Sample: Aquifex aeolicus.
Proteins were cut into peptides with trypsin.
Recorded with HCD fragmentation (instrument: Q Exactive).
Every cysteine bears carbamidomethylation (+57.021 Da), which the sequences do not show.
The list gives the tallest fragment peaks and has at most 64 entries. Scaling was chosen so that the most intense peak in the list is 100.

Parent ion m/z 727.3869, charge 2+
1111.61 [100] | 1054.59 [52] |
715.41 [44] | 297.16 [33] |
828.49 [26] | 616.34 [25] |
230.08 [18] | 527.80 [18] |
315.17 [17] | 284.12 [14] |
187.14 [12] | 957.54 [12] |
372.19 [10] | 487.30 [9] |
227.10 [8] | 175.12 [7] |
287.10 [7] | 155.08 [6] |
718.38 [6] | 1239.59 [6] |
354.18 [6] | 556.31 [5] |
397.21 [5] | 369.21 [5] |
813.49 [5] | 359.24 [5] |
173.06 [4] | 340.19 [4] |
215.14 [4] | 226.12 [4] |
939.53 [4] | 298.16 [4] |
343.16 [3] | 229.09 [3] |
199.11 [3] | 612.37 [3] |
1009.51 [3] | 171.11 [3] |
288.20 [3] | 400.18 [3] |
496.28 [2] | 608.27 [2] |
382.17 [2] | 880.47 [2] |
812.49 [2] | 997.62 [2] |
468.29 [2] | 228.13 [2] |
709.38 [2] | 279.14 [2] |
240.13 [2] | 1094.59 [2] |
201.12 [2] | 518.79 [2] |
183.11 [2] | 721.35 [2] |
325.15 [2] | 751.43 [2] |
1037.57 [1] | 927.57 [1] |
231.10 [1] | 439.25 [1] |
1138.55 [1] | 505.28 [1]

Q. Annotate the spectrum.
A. {"int(GP)": 155.08, "int(GI)": 171.11, "b2": 173.06, "y1": 175.12, "int(PE-CO)": 199.11, "int(PE)": 227.10, "int(GIG)": 228.13, "b3": 230.08, "int(GPE)": 284.12, "y2": 288.20, "a4": 315.17, "b4-H2O": 325.15, "int(PEI)": 340.19, "b4": 343.16, "y3": 359.24, "a5": 372.19, "b5-H2O": 382.17, "int(IGPE)": 397.21, "b5": 400.18, "int(PEIV)": 439.25, "y4": 487.30, "y9-H2O++": 518.79, "y9++": 527.80, "y10++": 556.31, "b7-H2O": 608.27, "y5": 616.34, "y6": 715.41, "p-H2O++": 718.38, "b8-H2O": 721.35, "y7": 828.49, "y8-H2O": 939.53, "y8": 957.54, "y9-NH3": 1037.57, "y9": 1054.59, "y10-NH3": 1094.59, "y10": 1111.61}

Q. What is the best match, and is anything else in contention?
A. GDGIGPEIVEQALR
P(correct): 99%
Other candidates: none

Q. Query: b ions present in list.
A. b2, b3, b4 and b5.

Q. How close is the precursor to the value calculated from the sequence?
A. The mass error is +1.4 ppm, as the calculated m/z is 727.3859.

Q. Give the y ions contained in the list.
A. y1, y2, y3, y4, y5, y6, y7, y8, y9 and y10.